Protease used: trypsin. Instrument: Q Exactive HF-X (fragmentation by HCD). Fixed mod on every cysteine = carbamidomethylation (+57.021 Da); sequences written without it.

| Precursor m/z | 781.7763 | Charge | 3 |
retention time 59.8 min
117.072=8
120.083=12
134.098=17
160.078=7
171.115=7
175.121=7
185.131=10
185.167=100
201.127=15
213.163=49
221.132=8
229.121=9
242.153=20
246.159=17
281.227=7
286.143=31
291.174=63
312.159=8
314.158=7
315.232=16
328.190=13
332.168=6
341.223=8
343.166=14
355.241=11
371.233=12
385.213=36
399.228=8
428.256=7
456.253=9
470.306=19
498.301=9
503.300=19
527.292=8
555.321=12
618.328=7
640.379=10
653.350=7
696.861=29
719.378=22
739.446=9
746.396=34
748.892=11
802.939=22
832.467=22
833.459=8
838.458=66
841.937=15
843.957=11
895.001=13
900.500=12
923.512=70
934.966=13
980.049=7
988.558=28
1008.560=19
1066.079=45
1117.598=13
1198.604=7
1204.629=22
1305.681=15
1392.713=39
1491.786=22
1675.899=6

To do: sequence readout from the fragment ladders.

The precursor appears at m/z 781.7763 with charge 3+; its neutral mass is 2342.307 Da.

y series | from C-terminus | start H2O + H+ (19.018):
y1 175.121: +156.103 = R
y2 246.159: +71.038 = A
y4 503.300: +257.141 = a gap that fits E + K, or R + T (order open)
y5 618.328: +115.028 = D
y6 719.378: +101.050 = T
y7 832.467: +113.089 = L/I
y? 988.558: +156.091 = a gap that fits R, or G + V (order open)
y? 1117.598: +129.040 = E
y? 1204.629: +87.031 = S
y? 1305.681: +101.052 = T
y? 1392.713: +87.032 = S
y? 1491.786: +99.073 = V
y? 1675.899: +184.113 = a gap that fits A + L/I (order open)
Step from the final y ion to the whole peptide (MH+): 667.42 = a stretch of undetermined residues

b series | from N-terminus | start H+ (1.007):
b2 213.163: +212.156 = a gap that fits L/I + V (order open)
b3 328.190: +115.027 = a gap consistent with D
b4 385.213: +57.023 = G
b5 498.301: +113.088 = L/I
b6 555.321: +57.020 = G
b8 739.446: +184.125 = a gap that fits A + L/I (order open)

b 555.321 plus y 1675.899 differs from the neutral mass plus two protons by 113.10 = L/I
b 739.446 plus y 1675.899 differs from the neutral mass plus two protons by 71.02 = A
b 739.446 plus y 1491.786 differs from the neutral mass plus two protons by 113.09 = L/I

Putting the steps together: [212.156][115.027]GLGLALVSTSE[156.091]LTD[257.141]AR. This is not a full sequence. L stands for leucine or isoleucine, which have the same mass.

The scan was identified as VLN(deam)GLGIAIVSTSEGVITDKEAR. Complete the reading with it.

VL accounts for the 212.156 gap (calc. 212.152).
N(deam) accounts for the 115.027 gap (calc. 115.027).
GV accounts for the 156.091 gap (calc. 156.090).
KE accounts for the 257.141 gap (calc. 257.138).
Total: 2342.269 Da calculated, 2342.307 Da from the precursor.

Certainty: 99%
What each peak is:
185.167 a2
923.512 y18++
838.458 y16++
213.163 b2
1066.079 y21++
1392.713 y13
385.213 b4
746.396 y14++
286.143 internal LN(deam)G
696.861 y13++
988.558 y9
802.939 y15++
1491.786 y14
832.467 y7
1204.629 y11
719.378 y6
242.153 internal GIA
503.300 y4
1008.560 y20++
470.306 a5
246.159 y2
1305.681 y12
201.127 internal LN(deam)-CO
343.166 internal N(deam)GLG
1117.598 y10
895.001 y17++
328.190 b3
555.321 b6
371.233 internal AIVS
355.241 internal LGIA
185.131 internal IA
229.121 internal LN(deam)
498.301 b5
739.446 b8
399.228 internal LN(deam)GL
341.223 internal GLGI
175.121 y1
980.049 y19++
618.328 y5
171.115 internal GL
653.350 y12++
1675.899 y16